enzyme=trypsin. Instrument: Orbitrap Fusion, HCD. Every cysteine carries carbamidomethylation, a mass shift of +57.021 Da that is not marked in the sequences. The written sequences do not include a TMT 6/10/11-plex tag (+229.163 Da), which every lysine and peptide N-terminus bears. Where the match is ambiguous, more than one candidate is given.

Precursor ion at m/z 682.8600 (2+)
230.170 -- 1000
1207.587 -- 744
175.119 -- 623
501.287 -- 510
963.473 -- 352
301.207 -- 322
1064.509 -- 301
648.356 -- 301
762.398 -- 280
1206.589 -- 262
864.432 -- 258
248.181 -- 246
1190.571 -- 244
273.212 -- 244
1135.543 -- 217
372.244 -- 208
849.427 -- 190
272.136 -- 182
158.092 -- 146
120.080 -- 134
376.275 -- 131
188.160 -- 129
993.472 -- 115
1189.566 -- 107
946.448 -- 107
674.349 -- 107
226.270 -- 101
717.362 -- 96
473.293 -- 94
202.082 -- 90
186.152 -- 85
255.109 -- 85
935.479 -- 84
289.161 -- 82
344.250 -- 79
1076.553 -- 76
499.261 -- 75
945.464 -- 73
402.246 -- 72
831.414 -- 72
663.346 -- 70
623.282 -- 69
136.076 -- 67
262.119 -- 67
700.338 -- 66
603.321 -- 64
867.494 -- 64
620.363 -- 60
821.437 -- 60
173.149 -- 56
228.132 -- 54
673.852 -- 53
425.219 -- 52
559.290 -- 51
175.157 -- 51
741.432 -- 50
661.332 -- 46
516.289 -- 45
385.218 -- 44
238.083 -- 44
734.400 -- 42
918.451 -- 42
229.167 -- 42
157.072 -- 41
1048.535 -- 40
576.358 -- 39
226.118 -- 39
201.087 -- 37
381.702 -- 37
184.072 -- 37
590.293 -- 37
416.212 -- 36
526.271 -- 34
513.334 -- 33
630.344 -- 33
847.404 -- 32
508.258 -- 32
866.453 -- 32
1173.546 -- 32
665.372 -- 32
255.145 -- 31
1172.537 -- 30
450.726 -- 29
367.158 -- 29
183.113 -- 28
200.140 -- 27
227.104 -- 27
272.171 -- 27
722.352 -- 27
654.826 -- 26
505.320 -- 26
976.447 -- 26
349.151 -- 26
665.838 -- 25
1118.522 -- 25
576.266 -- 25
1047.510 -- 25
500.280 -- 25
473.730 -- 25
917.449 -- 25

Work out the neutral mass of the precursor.
1363.705 Da, which is the difference m/z − 1.00728 multiplied by 2.

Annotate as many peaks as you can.
175.119 y1 +R | 289.161 y2 +N | 402.246 y3 +L | 516.289 y4 +N | 603.321 y5 +S | 717.362 y6 +N | 864.432 y7 +F | 993.472 y8 +E | 1064.509 y9 +A | 301.207 b1 +A | 372.244 b2 +A | 501.287 b3 +E | 648.356 b4 +F | 762.398 b5 +N | 849.427 b6 +S | 963.473 b7 +N | 1076.553 b8 +L | 158.092 y1-NH3 | 272.136 y2-NH3 | 385.218 y3-NH3 | 499.261 y4-NH3 | 700.338 y6-NH3 | 847.404 y7-NH3 | 976.447 y8-NH3 | 630.344 b4-H2O | 831.414 b6-H2O | 945.464 b7-H2O | 946.448 b7-NH3 | 273.212 a1 | 344.250 a2 | 473.293 a3 | 620.363 a4 | 734.400 a5 | 821.437 a6 | 935.479 a7 | 673.852 parent-H2O^2 | 674.349 parent-NH3^2 | 184.072 int NS-H2O | 200.140 int NL-CO | 201.087 int AE | 202.082 int NS | 228.132 int NL | 262.119 int FN | 349.151 int FNS | 120.080 imm. F | 230.170 intact tag

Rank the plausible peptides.
AAEFNSNLNR, near certain, 99%

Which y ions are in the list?
y1, y2, y3, y4, y5, y6, y7, y8 and y9.

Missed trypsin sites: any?
Missed cleavages: none.

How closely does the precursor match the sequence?
The theoretical m/z is 682.8596, which gives an error of +0.5 ppm.

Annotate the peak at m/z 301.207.
m/z: 301.207 | Ion: b1 | Description: the first residue (A), charge 1+